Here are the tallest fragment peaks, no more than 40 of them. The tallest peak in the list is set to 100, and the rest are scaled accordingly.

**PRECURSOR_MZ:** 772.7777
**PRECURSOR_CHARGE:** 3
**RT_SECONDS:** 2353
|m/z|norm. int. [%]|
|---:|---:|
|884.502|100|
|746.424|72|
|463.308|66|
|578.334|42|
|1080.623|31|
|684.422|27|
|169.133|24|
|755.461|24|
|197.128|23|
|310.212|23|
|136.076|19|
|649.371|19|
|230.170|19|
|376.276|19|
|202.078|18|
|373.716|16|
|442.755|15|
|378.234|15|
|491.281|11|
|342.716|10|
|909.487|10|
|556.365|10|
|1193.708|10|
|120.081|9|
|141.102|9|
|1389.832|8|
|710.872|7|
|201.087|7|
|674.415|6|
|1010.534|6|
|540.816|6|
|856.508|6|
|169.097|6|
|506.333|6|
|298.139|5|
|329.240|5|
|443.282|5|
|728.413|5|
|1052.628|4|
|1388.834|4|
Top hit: (tmt)-VNLQAEPVLLTYPAN(deam)SK(tmt) (prob. 0.99)
Modified residues: a TMT 6/10/11-plex tag on the N-terminus, deamidation on N15 and a TMT 6/10/11-plex tag on K17
Theoretical neutral mass: 2315.3142 Da
Share of listed intensity explained: 85%
Cleavages seen: 15 of 16
Measured neutral mass: 2315.311 Da
Order taken from the database: P7-V8
Ions assigned: 136.08 Imm-Y, 141.10 int(PA-CO), 169.10 int(PA), 169.13 int(PV-CO), 197.13 int(PV), 201.09 int(AE), 230.17 tag ion, 298.14 int(AEP), 310.21 int(PVL), 329.24 b1, 373.72 y5^2, 376.28 y1, 443.28 b2, 463.31 y2, 556.37 b3, 578.33 y3, 649.37 y4, 684.42 b4, 728.41 y5-H2O, 746.42 y5, 755.46 b5, 856.51 a6, 884.50 b6, 909.49 y6, 1010.53 y7, 1052.63 a8, 1080.62 b8, 1193.71 b9, 1389.83 b11-H2O

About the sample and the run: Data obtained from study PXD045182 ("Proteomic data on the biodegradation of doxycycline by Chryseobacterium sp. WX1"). In terms of species, the sample is from Chryseobacterium sp. P567. Proteolysis was carried out with trypsin. Fragmentation: HCD; instrument: Orbitrap Exploris 480.